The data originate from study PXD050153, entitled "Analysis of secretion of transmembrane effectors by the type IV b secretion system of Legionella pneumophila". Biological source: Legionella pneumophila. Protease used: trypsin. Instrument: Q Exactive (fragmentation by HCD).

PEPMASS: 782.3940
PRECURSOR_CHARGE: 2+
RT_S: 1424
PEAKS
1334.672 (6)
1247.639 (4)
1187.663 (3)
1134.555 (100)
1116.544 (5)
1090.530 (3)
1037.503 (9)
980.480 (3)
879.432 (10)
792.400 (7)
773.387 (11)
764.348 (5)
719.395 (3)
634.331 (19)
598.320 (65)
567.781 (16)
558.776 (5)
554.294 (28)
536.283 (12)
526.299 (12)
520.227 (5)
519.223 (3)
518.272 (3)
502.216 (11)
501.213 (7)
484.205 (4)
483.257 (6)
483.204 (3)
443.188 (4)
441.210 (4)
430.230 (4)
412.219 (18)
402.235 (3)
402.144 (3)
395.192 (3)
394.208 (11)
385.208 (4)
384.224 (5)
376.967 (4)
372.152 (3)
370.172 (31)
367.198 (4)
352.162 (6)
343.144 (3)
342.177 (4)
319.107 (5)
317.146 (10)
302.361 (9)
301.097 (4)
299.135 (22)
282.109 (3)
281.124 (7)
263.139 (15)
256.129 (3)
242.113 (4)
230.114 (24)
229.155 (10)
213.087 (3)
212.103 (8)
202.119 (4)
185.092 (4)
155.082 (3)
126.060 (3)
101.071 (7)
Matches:
  QTSLPGTSGTPGFTGR 99%
Intensity explained: 48% | Cleavages seen: 8 of 15 | Protein: Porin family protein (JBJ86_06135, A0AAN5PIP3) | Protein positions: 103-118 | Taxon: Legionella pneumophila | Residues the ladder does not order: Q1-T2, G9-T10, P11-R16
Matched peaks:
a1	101.07
int(PG)	155.08
a2	202.12
b2-H2O	212.10
b2-NH3	213.09
b2	230.11
int(PGT)	256.13
b3-H2O	299.14
b3	317.15
a4	402.24
b4-H2O	412.22
b4	430.23
y12-H2O(2+)	558.78
y12(2+)	567.78
y6	634.33
precursor-H2O(2+)	773.39
y8	792.40
y9	879.43
y10	980.48
y11	1037.50
y12-H2O	1116.54
y12	1134.56
y13	1247.64
y14	1334.67